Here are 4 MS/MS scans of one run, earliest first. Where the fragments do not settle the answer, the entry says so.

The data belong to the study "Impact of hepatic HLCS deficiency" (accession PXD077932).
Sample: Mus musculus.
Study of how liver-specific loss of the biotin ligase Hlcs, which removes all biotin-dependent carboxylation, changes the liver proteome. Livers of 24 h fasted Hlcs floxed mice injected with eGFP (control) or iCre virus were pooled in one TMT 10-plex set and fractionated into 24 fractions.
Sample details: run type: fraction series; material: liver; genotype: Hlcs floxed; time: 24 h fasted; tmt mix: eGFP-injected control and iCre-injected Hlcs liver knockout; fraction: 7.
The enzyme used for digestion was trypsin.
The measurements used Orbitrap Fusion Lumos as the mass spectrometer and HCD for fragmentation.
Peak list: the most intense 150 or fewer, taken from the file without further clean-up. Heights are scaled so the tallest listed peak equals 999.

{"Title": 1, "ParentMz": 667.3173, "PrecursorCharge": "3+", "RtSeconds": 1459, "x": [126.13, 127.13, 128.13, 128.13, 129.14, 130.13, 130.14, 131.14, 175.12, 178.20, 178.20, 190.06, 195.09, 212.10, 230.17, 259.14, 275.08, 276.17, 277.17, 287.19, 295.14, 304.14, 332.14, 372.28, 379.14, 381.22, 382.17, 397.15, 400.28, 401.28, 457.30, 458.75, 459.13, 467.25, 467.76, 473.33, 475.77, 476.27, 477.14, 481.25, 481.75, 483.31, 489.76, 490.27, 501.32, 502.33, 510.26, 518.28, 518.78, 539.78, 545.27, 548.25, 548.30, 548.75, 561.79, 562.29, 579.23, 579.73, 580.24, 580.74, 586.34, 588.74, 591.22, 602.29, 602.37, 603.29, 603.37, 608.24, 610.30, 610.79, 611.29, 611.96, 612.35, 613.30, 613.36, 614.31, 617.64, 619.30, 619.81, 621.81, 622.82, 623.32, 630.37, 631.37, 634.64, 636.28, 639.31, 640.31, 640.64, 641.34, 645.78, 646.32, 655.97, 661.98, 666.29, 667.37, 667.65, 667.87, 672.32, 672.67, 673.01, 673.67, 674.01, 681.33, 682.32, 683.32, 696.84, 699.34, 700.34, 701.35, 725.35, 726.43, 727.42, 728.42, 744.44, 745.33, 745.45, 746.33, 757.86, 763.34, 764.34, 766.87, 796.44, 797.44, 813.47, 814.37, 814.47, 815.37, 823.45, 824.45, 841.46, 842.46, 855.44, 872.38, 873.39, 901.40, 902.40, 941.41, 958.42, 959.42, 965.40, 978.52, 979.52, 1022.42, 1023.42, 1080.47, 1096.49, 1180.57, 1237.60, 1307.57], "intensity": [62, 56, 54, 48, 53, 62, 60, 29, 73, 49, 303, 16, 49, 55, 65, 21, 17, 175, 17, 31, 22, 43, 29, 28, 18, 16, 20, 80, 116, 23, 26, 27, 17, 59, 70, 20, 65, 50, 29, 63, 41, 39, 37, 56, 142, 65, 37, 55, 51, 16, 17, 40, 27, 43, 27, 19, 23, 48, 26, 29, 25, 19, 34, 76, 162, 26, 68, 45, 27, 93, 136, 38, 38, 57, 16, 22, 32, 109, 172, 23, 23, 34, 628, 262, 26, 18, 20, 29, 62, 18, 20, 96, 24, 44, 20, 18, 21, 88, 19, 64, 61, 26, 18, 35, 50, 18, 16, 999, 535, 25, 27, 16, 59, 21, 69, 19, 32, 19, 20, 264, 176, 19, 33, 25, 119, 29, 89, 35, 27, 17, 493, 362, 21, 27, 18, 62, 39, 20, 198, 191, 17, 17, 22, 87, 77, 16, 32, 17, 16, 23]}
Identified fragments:
- 126.13: reporter ion
- 127.13: reporter ion
- 128.13: reporter ion
- 128.13: reporter ion
- 129.14: reporter ion
- 130.13: reporter ion
- 130.14: reporter ion
- 131.14: reporter ion
- 175.12: y1
- 212.10: int PGG
- 230.17: intact tag
- 259.14: y2-NH3
- 276.17: y2
- 277.17: y2 13C
- 287.19: b1
- 372.28: a2
- 382.17: y7++
- 397.15: int HGSD
- 400.28: b2
- 401.28: b2 13C
- 473.33: a3
- 481.25: b7-NH3++
- 481.75: b7-NH3++ 13C
- 483.31: b3-H2O
- 489.76: b7++
- 501.32: b3
- 502.33: b3 13C
- 518.28: b8++
- 518.78: b8++ 13C
- 545.27: y5-CH4SO
- 548.25: y11-CH4SO++
- 548.75: y11-CH4SO++ 13C
- 561.79: b9++
- 562.29: b9++ 13C
- 580.24: y11++
- 580.74: y11++ 13C
- 602.29: y6-CH4SO
- 602.37: a4
- 603.29: y6-CH4SO 13C
- 603.37: a4 13C
- 608.24: int PNHGSD
- 610.30: b10-H2O++
- 610.79: b10-NH3++
- 611.29: b10-NH3++ 13C
- 612.35: b4-H2O
- 613.36: b4-H2O 13C
- 619.30: b10++
- 630.37: b4
- 631.37: b4 13C
- 699.34: y7-CH4SO
- 700.34: y7-CH4SO 13C
- 701.35: y7-CH4SO 13C2
- 727.42: b5
- 728.42: b5 13C
- 745.33: y7-H2O
- 763.34: y7
- 764.34: y7 13C
- 813.47: a6
- 814.37: y8-CH4SO
- 814.47: a6 13C
- 823.45: b6-H2O
- 824.45: b6-H2O 13C
- 841.46: b6
- 842.46: b6 13C
- 901.40: y9-CH4SO
- 902.40: y9-CH4SO 13C
- 958.42: y10-CH4SO
- 959.42: y10-CH4SO 13C
- 965.40: y9
- 978.52: b7
- 1022.42: y10
- 1023.42: y10 13C
- 1237.60: b10
Peptide candidates:
* [+229.1629]-GLTEPNHGSDPGGM[+15.9949]ETR, 70%
* [+229.1629]-GLTEPNHGSDP[+15.9949]GGMETR, 30%
Too few site-determining ions to place the modification firmly.

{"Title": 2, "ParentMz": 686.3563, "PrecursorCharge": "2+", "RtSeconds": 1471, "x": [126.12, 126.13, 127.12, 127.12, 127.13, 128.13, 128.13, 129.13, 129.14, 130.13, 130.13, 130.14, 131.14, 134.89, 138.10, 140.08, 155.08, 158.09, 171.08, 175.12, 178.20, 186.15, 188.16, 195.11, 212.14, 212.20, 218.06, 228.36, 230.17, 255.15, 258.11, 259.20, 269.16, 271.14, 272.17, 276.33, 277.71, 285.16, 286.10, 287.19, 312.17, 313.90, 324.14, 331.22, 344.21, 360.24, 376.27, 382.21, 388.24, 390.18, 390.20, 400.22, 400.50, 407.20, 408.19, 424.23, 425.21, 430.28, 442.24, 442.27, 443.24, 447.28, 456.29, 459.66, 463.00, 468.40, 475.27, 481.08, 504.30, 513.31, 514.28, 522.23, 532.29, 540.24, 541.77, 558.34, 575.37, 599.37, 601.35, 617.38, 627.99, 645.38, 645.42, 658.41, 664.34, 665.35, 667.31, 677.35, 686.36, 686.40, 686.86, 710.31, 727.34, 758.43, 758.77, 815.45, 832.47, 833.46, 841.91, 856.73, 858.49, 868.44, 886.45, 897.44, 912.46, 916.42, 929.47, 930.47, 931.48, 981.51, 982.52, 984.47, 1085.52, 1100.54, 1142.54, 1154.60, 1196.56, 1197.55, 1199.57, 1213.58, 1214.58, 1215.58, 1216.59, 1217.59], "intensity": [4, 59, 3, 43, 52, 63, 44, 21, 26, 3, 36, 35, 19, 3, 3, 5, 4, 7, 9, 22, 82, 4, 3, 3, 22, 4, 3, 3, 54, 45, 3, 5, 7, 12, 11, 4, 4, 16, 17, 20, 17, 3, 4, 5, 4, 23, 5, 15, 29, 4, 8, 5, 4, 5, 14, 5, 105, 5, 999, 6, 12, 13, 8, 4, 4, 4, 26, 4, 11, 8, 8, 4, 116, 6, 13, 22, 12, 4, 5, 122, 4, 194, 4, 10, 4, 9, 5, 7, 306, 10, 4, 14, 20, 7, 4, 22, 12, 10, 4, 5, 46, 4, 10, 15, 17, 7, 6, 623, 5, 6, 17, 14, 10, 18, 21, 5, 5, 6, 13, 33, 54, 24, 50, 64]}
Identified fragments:
- 126.12: reporter ion
- 126.13: reporter ion
- 127.12: reporter ion
- 127.12: reporter ion
- 127.13: reporter ion
- 128.13: reporter ion
- 128.13: reporter ion
- 129.13: reporter ion
- 129.14: reporter ion
- 130.13: reporter ion
- 130.13: reporter ion
- 130.14: reporter ion
- 131.14: reporter ion
- 155.08: int GP
- 158.09: y1-NH3
- 171.08: int P[+15.9949]G
- 175.12: y1
- 230.17: intact tag
- 255.15: y2-NH3
- 259.20: a1
- 272.17: y2
- 286.10: int P[+15.9949]GD
- 287.19: b1
- 312.17: y3-NH3
- 360.24: a2
- 388.24: b2
- 424.23: y4-H2O
- 425.21: y4-NH3
- 442.24: y4
- 443.24: y4 13C
- 447.28: a3
- 475.27: b3
- 504.30: a4
- 514.28: b4-H2O
- 532.29: b4
- 540.24: y5-NH3
- 617.38: a5
- 645.38: b5
- 677.35: prec-H2O++
- 686.36: prec++
- 686.86: prec++ 13C
- 710.31: y7-NH3
- 727.34: y7
- 758.43: b6
- 815.45: b7
- 897.44: y9
- 912.46: b8-H2O
- 930.47: b8
- 931.48: b8 13C
- 984.47: y10
- 1085.52: y11
- 1100.54: b10
Peptide candidates:
* [+229.1629]-GTSGLP[+15.9949]GDP[+15.9949]GPR, 75%

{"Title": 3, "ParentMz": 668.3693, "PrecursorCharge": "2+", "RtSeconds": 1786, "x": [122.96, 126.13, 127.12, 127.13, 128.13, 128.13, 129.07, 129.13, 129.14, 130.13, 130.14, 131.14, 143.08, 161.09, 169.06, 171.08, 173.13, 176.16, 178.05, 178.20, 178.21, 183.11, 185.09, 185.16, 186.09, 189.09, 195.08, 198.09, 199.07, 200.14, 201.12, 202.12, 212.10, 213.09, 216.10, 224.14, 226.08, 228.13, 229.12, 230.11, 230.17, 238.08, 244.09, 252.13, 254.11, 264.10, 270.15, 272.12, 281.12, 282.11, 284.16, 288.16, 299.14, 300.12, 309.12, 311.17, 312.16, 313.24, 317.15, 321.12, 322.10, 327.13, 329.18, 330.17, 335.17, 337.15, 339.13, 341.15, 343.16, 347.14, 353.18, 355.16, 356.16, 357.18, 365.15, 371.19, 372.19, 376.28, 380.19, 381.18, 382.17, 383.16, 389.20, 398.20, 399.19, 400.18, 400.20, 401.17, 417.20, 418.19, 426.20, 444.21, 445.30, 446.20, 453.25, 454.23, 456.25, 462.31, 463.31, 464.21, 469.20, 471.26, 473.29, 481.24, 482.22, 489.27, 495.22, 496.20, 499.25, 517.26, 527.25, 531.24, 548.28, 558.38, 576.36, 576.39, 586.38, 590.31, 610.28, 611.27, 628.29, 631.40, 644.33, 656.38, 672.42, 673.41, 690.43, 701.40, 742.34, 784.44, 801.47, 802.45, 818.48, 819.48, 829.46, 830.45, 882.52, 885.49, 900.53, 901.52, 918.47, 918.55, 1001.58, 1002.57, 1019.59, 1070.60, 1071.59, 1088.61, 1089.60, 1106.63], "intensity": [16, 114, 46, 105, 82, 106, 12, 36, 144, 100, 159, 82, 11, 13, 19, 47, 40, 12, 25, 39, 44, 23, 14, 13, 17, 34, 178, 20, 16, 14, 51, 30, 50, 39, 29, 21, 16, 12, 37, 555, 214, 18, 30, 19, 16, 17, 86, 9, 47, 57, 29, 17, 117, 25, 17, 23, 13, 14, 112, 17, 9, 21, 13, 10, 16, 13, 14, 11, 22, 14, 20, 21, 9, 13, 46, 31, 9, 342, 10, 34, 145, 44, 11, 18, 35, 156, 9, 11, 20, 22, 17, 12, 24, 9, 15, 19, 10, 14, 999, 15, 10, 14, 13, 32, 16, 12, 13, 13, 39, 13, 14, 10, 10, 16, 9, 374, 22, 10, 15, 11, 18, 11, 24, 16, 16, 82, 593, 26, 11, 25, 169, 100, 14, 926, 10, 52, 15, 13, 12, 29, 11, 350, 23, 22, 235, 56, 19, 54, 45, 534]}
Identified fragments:
- 126.13: reporter ion
- 127.12: reporter ion
- 127.13: reporter ion
- 128.13: reporter ion
- 128.13: reporter ion
- 129.13: reporter ion
- 129.14: reporter ion
- 130.13: reporter ion
- 130.14: reporter ion
- 131.14: reporter ion
- 161.09: int ST-CO
- 171.08: int ST-H2O
- 173.13: int TV-CO
- 183.11: int TV-H2O
- 189.09: int ST
- 198.09: int QS-H2O
- 200.14: int NL-CO
- 201.12: int TV
- 202.12: a2
- 212.10: b2-H2O
- 213.09: b2-NH3
- 216.10: int QS
- 226.08: int EN-H2O
- 228.13: int NL
- 229.12: int VE
- 230.11: b2
- 230.17: intact tag
- 244.09: int EN
- 270.15: int STV-H2O
- 288.16: int STV
- 299.14: b3-H2O
- 300.12: b3-NH3
- 312.16: int TVE-H2O
- 317.15: b3
- 330.17: int TVE
- 343.16: int VEN
- 357.18: int ENL
- 376.28: y1
- 400.18: b4-H2O
- 401.17: b4-NH3
- 417.20: int STVE
- 418.19: b4
- 444.21: int TVEN
- 445.30: y2-H2O
- 456.25: int VENL
- 463.31: y2
- 489.27: a5
- 499.25: b5-H2O
- 517.26: b5
- 558.38: y3-H2O
- 576.39: y3
- 628.29: b6-H2O
- 672.42: y4-H2O
- 673.41: y4-NH3
- 690.43: y4
- 742.34: b7-H2O
- 801.47: y5-H2O
- 802.45: y5-NH3
- 819.48: y5
- 900.53: y6-H2O
- 901.52: y6-NH3
- 918.55: y6
- 1001.58: y7-H2O
- 1002.57: y7-NH3
- 1019.59: y7
- 1088.61: y8-H2O
- 1089.60: y8-NH3
- 1106.63: y8
Peptide candidates:
* TQSTVENLSK[+229.1629], 99%
Precursor error: -0.3 ppm
Matched intensity: 81%
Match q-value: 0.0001

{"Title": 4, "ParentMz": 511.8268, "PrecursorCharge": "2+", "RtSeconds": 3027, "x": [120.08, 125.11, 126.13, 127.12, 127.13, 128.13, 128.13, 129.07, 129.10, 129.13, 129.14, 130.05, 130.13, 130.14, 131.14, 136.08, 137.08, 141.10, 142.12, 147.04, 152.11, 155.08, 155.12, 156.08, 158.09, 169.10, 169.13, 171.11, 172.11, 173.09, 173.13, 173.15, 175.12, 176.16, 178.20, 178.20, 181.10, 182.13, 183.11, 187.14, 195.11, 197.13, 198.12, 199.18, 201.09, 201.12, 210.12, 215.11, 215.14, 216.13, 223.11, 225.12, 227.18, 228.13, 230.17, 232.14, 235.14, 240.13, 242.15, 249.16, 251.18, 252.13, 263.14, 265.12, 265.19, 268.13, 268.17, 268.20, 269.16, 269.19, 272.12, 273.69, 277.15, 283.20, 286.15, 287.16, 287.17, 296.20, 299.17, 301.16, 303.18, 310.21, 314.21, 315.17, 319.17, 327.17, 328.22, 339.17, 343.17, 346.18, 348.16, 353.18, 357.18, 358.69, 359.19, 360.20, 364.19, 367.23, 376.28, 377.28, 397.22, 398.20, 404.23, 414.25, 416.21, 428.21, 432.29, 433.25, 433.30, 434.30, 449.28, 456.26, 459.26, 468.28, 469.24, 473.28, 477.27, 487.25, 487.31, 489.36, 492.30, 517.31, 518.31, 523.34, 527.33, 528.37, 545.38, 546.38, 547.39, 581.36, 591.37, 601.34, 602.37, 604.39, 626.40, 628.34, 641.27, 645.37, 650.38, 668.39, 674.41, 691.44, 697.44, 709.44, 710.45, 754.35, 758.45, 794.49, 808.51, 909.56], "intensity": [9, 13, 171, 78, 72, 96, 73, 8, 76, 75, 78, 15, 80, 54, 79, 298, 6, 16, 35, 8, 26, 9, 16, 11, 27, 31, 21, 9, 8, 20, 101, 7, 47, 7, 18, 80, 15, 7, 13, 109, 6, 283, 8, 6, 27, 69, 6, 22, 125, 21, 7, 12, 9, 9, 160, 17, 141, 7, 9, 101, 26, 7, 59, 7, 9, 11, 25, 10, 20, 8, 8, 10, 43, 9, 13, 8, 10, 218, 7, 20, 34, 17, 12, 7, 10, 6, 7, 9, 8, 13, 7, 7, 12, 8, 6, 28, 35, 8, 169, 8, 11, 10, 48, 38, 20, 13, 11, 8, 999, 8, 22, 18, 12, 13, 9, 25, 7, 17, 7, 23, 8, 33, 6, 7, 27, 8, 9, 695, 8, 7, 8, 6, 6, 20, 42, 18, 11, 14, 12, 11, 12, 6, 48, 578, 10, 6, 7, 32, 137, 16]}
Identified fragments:
- 126.13: reporter ion
- 127.12: reporter ion
- 127.13: reporter ion
- 128.13: reporter ion
- 128.13: reporter ion
- 129.13: reporter ion
- 129.14: reporter ion
- 130.13: reporter ion
- 130.14: reporter ion
- 131.14: reporter ion
- 136.08: imm. Y
- 137.08: imm. Y 13C
- 171.11: int LG
- 173.13: int TV-CO
- 183.11: int TV-H2O
- 187.14: a2
- 197.13: b2-H2O
- 201.12: int TV
- 215.14: b2
- 230.17: intact tag
- 235.14: int VY-CO
- 249.16: int YL-CO
- 263.14: int VY
- 277.15: int YL
- 296.20: b3-H2O
- 314.21: b3
- 346.18: int TVY-H2O
- 364.19: int TVY
- 376.28: y1
- 377.28: y1 13C
- 433.30: y2
- 434.30: y2 13C
- 449.28: a4
- 459.26: b4-H2O
- 477.27: b4
- 528.37: y3-H2O
- 546.38: y3
- 547.39: y3 13C
- 691.44: y4-H2O
- 709.44: y4
- 710.45: y4 13C
- 808.51: y5
- 909.56: y6
Peptide candidates:
* LTVYLGK[+229.1629], 99%
Precursor error: +1.5 ppm
Matched intensity: 76%
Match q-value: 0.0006